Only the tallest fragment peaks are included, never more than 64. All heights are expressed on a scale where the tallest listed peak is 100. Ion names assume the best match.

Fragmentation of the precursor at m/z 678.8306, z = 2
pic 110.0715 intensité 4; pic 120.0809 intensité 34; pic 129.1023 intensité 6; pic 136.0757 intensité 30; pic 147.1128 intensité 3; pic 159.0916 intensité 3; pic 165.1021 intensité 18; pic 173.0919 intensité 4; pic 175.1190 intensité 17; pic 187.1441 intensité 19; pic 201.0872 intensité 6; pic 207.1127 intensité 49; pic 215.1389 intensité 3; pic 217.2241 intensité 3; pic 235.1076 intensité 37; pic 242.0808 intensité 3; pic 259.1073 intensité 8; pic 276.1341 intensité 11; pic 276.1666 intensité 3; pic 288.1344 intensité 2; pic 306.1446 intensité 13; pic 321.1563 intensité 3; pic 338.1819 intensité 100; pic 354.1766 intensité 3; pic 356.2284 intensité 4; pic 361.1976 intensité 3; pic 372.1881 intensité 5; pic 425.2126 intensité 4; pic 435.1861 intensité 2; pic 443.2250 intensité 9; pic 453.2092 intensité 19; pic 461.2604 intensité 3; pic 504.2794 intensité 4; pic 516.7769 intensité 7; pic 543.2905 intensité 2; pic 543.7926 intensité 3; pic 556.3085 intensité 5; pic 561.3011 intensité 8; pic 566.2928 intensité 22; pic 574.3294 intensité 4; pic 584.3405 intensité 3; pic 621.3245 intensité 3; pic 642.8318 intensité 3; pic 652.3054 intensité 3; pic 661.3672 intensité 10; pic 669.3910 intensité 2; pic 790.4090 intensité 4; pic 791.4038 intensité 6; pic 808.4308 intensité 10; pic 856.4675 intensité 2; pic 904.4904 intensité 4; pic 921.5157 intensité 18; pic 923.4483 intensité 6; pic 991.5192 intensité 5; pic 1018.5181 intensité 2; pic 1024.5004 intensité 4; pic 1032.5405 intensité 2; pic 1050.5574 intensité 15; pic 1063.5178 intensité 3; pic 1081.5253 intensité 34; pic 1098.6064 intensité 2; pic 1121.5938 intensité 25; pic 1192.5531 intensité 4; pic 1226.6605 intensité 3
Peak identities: 175.1190 = y1 +R; 276.1666 = y2 +T; 574.3294 = y5 +ANI; 661.3672 = y6 +S; 808.4308 = y7 +F; 1024.5004 = y9 +TD; 1081.5253 = y10 +G; 276.1341 = b2 +FQ; 791.4038 = y7-NH3; 1063.5178 = y10-H2O; 1192.5531 = y11-NH3; 259.1073 = b2-NH3; 288.1344 = int FSA-H2O; 306.1446 = int FSA; 120.0809 = imm F
ID: FQGTDFSANITR
P(correct): 99%
Molecular formula: C59H89N17O20 | Error: -0.2 ppm | Matched intensity: 25% | Cleavages seen: 7 of 11 | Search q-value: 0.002 | Protein match: non-chaperonin molecular chaperone ATPase (A0A0F7ST05) | Protein positions: 292-303 | Organism: Phaffia rhodozyma | Measured neutral mass: 1355.647 Da | Termini: one end was not made by the enzyme | Order taken from the database: F1-Q2, T4-D5, A8-I10

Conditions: Sample organism: Phaffia rhodozyma. The proteins were cleaved with trypsin. MS2 spectra: HCD, acquired on Q Exactive HF-X.